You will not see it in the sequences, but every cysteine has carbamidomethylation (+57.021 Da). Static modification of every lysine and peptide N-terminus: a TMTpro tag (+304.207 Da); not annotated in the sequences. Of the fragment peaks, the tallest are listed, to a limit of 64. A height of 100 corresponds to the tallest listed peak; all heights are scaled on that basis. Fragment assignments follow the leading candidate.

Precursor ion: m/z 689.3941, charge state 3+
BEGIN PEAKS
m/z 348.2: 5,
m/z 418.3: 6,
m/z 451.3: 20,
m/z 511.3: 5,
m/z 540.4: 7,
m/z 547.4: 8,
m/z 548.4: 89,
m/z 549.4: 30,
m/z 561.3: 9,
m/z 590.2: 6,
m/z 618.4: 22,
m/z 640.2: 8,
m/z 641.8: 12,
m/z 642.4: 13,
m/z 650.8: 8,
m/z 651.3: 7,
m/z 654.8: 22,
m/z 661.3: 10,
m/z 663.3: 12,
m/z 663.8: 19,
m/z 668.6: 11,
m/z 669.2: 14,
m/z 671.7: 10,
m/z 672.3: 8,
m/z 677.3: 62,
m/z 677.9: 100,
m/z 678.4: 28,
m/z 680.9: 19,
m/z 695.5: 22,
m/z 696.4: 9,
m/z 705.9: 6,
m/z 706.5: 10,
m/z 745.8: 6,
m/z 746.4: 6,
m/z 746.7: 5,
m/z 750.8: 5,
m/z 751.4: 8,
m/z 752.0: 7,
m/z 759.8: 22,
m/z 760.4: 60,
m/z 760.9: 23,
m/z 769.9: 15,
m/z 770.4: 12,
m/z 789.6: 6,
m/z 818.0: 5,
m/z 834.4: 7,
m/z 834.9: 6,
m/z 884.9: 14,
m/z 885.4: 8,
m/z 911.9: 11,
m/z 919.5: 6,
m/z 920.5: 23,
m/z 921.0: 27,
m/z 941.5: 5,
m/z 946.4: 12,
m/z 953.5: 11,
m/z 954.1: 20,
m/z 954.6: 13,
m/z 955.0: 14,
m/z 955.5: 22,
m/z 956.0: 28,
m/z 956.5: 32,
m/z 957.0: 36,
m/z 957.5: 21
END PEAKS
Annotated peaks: 451.3 is y1+ +K, 548.4 is y2+ +P, 695.5 is y3+ +F, 661.3 is b3+ +GWI, 650.8 is b10++, 956.5 is b7-H2O+, 677.3 is b11-H2O++ or y3-H2O+, 759.8 is b12++ or y12++, 549.4 is y2+ iso1, 696.4 is y3+ iso1
Leading candidate: GWIAANGPQTAFPK
Chance of being right: 90%
Error: -0.1 ppm; Explained intensity: 27%; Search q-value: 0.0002; Organism: Streptomyces formicae; Neutral mass: 2065.160 Da; Residues whose order the peaks leave open: G1-I3, A4-T10

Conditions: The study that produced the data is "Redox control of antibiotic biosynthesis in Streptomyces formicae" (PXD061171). This one is from Streptomyces formicae. Experimental condition: material: whole-cell biomass; medium: SFM agar; time: 5 days growth. enzyme=trypsin. Fragmentation: CID; instrument: Orbitrap Eclipse. Fragment masses are of low resolution, good to about 0.5 m/z.